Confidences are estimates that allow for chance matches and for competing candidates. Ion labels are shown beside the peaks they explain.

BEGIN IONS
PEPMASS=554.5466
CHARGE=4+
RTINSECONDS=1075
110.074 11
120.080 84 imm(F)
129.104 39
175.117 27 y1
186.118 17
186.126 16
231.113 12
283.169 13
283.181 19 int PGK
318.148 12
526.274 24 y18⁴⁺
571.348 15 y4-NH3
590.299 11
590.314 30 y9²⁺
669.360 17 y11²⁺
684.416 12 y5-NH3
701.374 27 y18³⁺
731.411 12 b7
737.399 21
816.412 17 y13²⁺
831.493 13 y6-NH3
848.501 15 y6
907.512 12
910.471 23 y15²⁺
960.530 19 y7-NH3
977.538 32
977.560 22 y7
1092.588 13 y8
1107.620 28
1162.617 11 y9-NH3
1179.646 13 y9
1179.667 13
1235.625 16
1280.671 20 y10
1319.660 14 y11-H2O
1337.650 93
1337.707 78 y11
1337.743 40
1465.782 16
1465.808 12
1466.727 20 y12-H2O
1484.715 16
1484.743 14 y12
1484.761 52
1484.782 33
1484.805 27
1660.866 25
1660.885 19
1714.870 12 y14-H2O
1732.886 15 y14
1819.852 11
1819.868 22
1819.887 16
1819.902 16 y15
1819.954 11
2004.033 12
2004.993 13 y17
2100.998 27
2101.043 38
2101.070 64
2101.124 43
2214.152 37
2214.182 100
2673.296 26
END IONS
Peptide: LPGKSTFFGTSDEFIEKRR
Estimated confidence: near certain
Theoretical neutral mass: 2214.1433 Da; Precursor mass error: +6.3 ppm; Intensity explained: 38%; Cleavages seen: 13 of 18; Source protein: Sorting nexin-11 (SNX11, Q9Y5W9); Protein positions: 82-100; Observed mass: 2214.157 Da; Order not shown by the fragments: G3-K4, F14-R18

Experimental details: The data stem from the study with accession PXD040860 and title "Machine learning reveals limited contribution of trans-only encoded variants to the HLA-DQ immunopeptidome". Sample species: Homo sapiens. Recorded for this sample: run type: fraction series; strain: IHW09063; material: HLA-homozygous B lymphoblastoid cells; medium: RPMI with 15% fetal bovine serum and sodium pyruvate; extract: HLA-DQ-bound peptides (SPVL3 antibody affinity eluate); fraction: RP-HPLC fraction 21. No protease was added before measurement. The experiment used TripleTOF 5600 as its mass spectrometer.